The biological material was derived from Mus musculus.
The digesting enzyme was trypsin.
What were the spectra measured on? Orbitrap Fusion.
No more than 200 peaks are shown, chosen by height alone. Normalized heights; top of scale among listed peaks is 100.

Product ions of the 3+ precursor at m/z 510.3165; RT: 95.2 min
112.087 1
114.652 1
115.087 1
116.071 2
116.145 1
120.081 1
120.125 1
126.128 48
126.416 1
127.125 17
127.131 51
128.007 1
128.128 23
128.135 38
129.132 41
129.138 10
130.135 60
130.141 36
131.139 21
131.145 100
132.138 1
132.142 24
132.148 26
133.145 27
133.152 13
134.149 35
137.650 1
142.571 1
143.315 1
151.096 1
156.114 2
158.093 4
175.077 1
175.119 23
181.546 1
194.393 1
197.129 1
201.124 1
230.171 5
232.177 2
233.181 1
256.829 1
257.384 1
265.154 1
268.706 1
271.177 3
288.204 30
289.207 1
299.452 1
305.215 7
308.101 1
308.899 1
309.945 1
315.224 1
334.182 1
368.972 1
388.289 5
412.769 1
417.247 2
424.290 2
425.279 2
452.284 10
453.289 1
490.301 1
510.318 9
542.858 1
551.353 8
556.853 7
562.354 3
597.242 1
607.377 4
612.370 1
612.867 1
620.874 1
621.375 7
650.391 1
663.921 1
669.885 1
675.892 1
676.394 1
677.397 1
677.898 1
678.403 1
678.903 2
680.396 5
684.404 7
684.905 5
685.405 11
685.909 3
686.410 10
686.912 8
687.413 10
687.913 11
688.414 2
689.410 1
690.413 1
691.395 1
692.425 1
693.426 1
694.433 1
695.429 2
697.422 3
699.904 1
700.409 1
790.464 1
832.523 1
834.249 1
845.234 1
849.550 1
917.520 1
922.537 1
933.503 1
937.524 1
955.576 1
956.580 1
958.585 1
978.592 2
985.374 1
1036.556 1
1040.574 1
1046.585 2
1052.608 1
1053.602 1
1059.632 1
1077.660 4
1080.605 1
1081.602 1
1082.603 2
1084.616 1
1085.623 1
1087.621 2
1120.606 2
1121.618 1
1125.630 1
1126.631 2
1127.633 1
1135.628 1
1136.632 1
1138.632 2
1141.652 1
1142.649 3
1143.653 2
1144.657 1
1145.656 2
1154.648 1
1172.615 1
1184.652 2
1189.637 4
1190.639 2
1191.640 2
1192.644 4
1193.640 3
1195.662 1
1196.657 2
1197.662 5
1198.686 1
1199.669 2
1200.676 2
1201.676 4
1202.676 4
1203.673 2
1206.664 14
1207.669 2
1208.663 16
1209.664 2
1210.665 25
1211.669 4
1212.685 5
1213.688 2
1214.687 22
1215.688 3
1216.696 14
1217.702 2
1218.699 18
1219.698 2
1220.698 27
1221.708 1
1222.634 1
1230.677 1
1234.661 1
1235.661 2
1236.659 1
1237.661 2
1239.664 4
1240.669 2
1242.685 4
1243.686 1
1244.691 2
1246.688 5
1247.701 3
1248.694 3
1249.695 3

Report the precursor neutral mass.
By the relation M = (m/z − 1.00728) × 3, M is 1527.928 Da.

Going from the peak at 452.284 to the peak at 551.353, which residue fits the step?
Observed 99.069, residue mass 99.068, matched to valine (V).

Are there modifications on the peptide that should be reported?
Yes, this peptide carries a TMTpro tag on the N-terminus and a TMTpro tag on K4.

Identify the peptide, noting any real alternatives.
(+304.21)-FVEK(+304.21)EIR
Assignment confidence: almost certain, 99%

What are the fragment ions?
R-17 immonium = 112.09, F immonium = 120.08, reporter ion = 126.13, reporter ion = 127.13, reporter ion = 127.13, reporter ion = 128.13, reporter ion = 128.14, reporter ion = 129.13, reporter ion = 129.14, reporter ion = 130.14, reporter ion = 130.14, reporter ion = 131.14, reporter ion = 131.15, reporter ion = 132.14, reporter ion = 132.14, reporter ion = 132.15, reporter ion = 133.15, reporter ion = 133.15, reporter ion = 134.15, y1-17 = 158.09, y1 = 175.12, y2-17 = 271.18, y2 = 288.20, y2 iso1 = 289.21, tag ion = 305.22, y3 = 417.25, a1 = 424.29, y4(2+) = 425.28, b1 = 452.28, b1 iso1 = 453.29, p(3+) = 510.32, b2 = 551.35, b4(2+) = 556.85, b5-18(2+) = 612.37, b5-18(2+) iso1 = 612.87, b5(2+) = 621.38, b3 = 680.40, internal EK(+304.21)E = 691.40, internal VEK(+304.21)E = 790.46, y4-17 = 832.52, y4 = 849.55, y5 = 978.59, y6 = 1077.66

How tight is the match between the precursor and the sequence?
Calculated m/z 510.3163 implies an error of +0.4 ppm.

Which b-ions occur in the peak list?
b1, b2, b3, b4 and b5.

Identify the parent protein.
V-type proton ATPase 116 kDa subunit a 1 (Atp6v0a1, Q9Z1G4), residues 67 to 73.

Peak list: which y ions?
y1, y2, y3, y4, y5 and y6.